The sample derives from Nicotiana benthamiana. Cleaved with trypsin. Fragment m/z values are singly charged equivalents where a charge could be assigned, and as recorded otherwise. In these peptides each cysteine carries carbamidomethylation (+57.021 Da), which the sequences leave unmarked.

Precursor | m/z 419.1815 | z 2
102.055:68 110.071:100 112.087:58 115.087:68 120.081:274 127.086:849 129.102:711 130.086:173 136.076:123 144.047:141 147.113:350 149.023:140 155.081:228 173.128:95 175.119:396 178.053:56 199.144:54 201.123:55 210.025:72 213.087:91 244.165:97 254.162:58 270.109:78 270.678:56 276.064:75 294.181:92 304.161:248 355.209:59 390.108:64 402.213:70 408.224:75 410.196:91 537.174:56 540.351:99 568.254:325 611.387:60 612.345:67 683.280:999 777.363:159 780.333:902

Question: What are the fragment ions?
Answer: 147.11 y1 +K | 294.18 y2 +F | 408.22 y3 +N | 568.25 y4 +C | 683.28 y5 +D | 780.33 y6 +P | 155.08 b2 +GP | 270.11 b3 +D | 129.10 y1-H2O | 130.09 y1-NH3 | 127.09 a2 | 213.09 PD internal | 276.06 DC internal | 390.11 DCN internal | 537.17 DCNF internal | 120.08 immonium F

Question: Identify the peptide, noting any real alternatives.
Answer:
- GPDCNFK 99%

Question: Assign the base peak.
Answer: Assignment for m/z 683.280: y5, i.e. the last 5 residues (DCNFK), charge 1+.

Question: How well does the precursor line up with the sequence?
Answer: Computed m/z 419.1816, giving -0.3 ppm error.

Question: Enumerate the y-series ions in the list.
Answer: y1, y2, y3, y4, y5 and y6.

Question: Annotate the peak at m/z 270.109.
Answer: For m/z 270.109, the assignment is b3: the first 3 residues (GPD), charge 1+.